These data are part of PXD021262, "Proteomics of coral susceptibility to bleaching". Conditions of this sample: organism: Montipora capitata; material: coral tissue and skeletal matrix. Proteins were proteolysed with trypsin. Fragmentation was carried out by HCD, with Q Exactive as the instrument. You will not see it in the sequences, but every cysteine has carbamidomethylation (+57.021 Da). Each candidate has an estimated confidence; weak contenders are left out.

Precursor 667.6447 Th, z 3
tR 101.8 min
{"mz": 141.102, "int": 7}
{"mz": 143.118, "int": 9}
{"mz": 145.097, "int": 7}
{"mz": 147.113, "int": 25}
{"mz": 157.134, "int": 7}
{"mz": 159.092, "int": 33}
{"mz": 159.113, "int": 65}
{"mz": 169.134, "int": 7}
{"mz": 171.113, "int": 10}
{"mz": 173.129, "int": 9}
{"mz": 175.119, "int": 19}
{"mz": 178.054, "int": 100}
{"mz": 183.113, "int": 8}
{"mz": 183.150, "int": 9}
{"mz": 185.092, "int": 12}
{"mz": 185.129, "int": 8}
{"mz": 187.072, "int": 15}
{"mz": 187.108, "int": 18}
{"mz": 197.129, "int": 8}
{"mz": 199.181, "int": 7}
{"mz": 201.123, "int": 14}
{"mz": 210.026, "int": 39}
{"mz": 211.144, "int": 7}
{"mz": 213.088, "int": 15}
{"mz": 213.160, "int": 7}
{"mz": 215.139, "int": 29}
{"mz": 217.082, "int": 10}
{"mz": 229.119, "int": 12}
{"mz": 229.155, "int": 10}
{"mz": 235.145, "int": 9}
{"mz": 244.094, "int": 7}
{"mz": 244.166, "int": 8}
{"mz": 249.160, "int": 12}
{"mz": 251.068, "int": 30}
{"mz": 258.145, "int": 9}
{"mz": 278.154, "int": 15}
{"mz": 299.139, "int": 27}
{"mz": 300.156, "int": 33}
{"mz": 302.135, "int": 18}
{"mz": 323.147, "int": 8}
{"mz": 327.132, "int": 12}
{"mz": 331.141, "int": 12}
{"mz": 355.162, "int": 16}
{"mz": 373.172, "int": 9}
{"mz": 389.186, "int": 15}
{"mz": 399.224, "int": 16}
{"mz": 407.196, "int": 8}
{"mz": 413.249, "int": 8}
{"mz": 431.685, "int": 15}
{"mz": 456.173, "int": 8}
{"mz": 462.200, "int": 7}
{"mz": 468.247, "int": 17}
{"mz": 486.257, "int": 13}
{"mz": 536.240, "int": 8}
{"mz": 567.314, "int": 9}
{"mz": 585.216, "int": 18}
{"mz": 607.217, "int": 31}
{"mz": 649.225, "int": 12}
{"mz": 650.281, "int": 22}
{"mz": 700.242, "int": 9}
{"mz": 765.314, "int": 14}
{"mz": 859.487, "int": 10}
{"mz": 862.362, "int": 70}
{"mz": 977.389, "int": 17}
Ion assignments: 147.113: y1; 278.154: y2; 407.196: y3; 536.240: y4; 650.281: y5; 765.314: y6; 862.362: y7; 431.685: y7²⁺; 977.389: y8; 187.108: b2; 302.135: b3; 373.172: b4; 486.257: b5; 389.186: y3-H2O; 355.162: b4-H2O; 468.247: b5-H2O; 567.314: b6-H2O; 159.113: a2; 300.156: int(DAL); 327.132: int(PDN); 399.224: int(VDAL); 456.173: int(PDNE); 585.216: int(PDNEE)
Rank 1: SVDALVYYIDPDNEEMK [0.99]
Elemental formula: C88H133N19O32S
Theoretical neutral mass: 1999.9085 Da
Explained intensity: 43%
Cleavages seen: 12 of 16
Measured neutral mass: 1999.912 Da
Order not shown by the fragments: S1-V2, V6-I9